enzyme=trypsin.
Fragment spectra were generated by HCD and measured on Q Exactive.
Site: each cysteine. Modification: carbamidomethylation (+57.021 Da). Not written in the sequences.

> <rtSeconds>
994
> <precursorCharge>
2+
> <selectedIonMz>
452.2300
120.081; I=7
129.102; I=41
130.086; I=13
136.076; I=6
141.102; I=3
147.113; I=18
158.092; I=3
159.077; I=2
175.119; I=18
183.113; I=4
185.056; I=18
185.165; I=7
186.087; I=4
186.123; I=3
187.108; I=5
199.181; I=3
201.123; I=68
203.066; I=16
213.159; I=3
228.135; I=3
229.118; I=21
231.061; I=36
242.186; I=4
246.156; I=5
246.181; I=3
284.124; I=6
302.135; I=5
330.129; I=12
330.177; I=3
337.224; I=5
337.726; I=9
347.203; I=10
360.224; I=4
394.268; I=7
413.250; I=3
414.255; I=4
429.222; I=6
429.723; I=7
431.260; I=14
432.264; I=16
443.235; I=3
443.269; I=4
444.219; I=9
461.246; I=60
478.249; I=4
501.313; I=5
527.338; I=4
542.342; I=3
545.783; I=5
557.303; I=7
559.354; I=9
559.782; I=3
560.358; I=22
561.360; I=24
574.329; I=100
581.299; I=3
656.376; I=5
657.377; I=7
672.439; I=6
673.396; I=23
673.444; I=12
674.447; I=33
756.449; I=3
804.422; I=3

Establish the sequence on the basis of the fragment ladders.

For precursor m/z 452.2300 and charge 2+: neutral mass 902.445 Da.

The y-ion series, read from the C-terminus, with a start of 19.018 (water plus a proton):
y1 175.119: +156.101 = R
y2 246.156: +71.037 = A
y3 347.203: +101.047 = T
y4 461.246: +114.043 = N
y5 574.329: +113.083 = L/I
y6 673.396: +99.067 = V
Whole peptide (MH+) minus the last y ion: 230.06 = a mass that would fit D + D

b fragments, read from the N-terminus, starting with one proton (1.007):
b2 231.061: +230.054 = a mass that would fit D + D
b3 330.129: +99.068 = V

Together the steps give (230.054 Da)VLNTAR, with each open stretch written as its mass. Read L as L or I.

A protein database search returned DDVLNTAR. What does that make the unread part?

DD accounts for the 230.054 gap (calc. 230.054).
Total: 902.446 Da calculated, 902.445 Da from the precursor.

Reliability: 0.99
Annotated peaks:
mz,ion
158.092,y1-NH3
175.119,y1
185.165,int VL-CO
203.066,a2
213.159,int VL
228.135,int LN
231.061,b2
246.156,y2
302.135,a3
330.129,b3
330.177,y3-NH3
347.203,y3
443.235,y4-H2O
444.219,y4-NH3
461.246,y4
557.303,y5-NH3
574.329,y5
656.376,y6-NH3
673.396,y6
Another precursor seems to contribute: DLLKANVK/2 at m/z 450.78, with y1 147.113, b2 229.118, y2 246.181, y3 360.224, y4 431.260, y5 559.354, y6 672.439